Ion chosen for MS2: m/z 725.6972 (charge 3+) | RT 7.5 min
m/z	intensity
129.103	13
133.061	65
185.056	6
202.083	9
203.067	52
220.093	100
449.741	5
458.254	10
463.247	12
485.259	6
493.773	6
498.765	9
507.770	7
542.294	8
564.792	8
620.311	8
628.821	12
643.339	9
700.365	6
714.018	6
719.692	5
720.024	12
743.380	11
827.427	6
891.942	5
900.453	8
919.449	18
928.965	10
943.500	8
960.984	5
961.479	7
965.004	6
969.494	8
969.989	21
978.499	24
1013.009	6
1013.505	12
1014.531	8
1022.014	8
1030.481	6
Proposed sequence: QNRKTDTVANQGTKQEGVSN [0.90]
Modifications: none; Elemental formula: C86H147N31O35; Precursor mass error: +1.0 ppm; Explained intensity: 83%; Protein: Ribosome-binding protein 1 (Rrbp1, Q99PL5); Residues: 739-758; Organism: Mus musculus
Peak labels: y1 (133.061), y2-H2O (202.083), y2-NH3 (203.067), y2 (220.093), b8-H2O++ (463.247), b9-H2O++ (498.765), b9++ (507.770), b10++ (564.792), b11-NH3++ (620.311), b11++ (628.821), precursor-H2O+++ (719.692), precursor-NH3+++ (720.024), b6 (743.380), b15-NH3++ (827.427), b16-NH3++ (891.942), b16++ (900.453), y9 (919.449), b17++ (928.965), b8 (943.500), b18-H2O++ (969.494), b18-NH3++ (969.989), b18++ (978.499), b19-H2O++ (1013.009), b19-NH3++ (1013.505), b9 (1014.531), b19++ (1022.014), y10-NH3 (1030.481)

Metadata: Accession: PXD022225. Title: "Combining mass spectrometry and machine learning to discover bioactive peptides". In terms of species, the sample is from Mus musculus. Measurement was carried out with no protease digestion. The technique used to fragment the peptides was HCD.